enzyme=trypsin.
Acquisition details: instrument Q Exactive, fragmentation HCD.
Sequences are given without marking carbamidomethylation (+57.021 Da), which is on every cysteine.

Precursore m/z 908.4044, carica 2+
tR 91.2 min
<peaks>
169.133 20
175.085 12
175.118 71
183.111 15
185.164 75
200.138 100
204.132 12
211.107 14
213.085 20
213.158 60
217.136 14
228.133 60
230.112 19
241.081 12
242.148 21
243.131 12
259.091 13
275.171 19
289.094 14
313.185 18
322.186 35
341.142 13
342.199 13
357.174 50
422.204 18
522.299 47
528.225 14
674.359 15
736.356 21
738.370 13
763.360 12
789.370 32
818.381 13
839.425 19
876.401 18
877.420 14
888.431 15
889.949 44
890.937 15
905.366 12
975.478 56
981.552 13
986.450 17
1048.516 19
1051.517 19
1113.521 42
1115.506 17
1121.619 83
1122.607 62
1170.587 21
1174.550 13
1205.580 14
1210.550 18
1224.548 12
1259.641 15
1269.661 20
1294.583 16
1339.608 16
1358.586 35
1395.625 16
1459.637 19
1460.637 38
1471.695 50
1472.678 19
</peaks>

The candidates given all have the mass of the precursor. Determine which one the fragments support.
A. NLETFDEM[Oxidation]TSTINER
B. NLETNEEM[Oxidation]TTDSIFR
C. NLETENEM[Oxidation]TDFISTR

Choice B (NLETNEEM[Oxidation]TTDSIFR).

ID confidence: near certain, 99%
Peaks accounted for: 175.118 y1, 200.138 a2, 211.107 b2-NH3, 228.133 b2, 322.186 y2, 357.174 b3, 522.299 y4, 738.370 y6, 839.425 y7, 876.401 parent-CH4SO++, 986.450 y8, 1115.506 y9, 1294.583 y11-CH4SO, 1358.586 y11, 1395.625 y12-CH4SO, 1459.637 y12